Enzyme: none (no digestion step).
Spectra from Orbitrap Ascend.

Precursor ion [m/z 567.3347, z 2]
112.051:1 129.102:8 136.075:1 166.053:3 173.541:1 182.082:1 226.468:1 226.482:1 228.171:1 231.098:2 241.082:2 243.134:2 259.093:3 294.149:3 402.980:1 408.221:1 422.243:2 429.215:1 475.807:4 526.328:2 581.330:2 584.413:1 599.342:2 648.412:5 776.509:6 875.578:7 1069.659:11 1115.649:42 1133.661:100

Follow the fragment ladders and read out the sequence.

Charge 2+ and m/z 567.3347 put the neutral mass of the precursor at 1132.655 Da.

y series, read from the C-terminus, starting from water plus a proton (19.018):
y1 166.053: +147.035 = M(+15.99)
y2 294.149: +128.096 = K
y3 422.243: +128.094 = K
y5 648.412: +226.169 = tentatively L/I + L/I
y6 776.509: +128.097 = K
y7 875.578: +99.069 = V
Beyond the last y ion, up to the whole peptide (MH+): 258.08 = tentatively E + E

b series, N-terminal residue first, counted from a proton (1.007):
b2 259.093: +258.086 = tentatively E + E
b(n) 599.342: +340.249 = unidentified residues

b 599.342 plus y 648.412 differs from the neutral mass plus two protons by 113.08 = L/I
b 599.342 plus y 422.243 differs from the neutral mass plus two protons by 113.08 = L/I

The steps fix [258.086]VKLLKKM[+15.9949], where a mass stands for residues that they leave open. Any L could be I.

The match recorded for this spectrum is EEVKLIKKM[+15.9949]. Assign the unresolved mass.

258.086: EE, 258.085 by calculation
Peptide mass: 1132.653 Da (calculated).

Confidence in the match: 99%
Assignments: y1 at 166.053, y2 at 294.149, y3 at 422.243, y5 at 648.412, y6 at 776.509, y7 at 875.578, b2 at 259.093, b5 at 599.342, y5-CH4SO at 584.413, b2-H2O at 241.082, b5-H2O at 581.330, b8-H2O^2+ at 475.807, a2 at 231.098, prec at 1133.661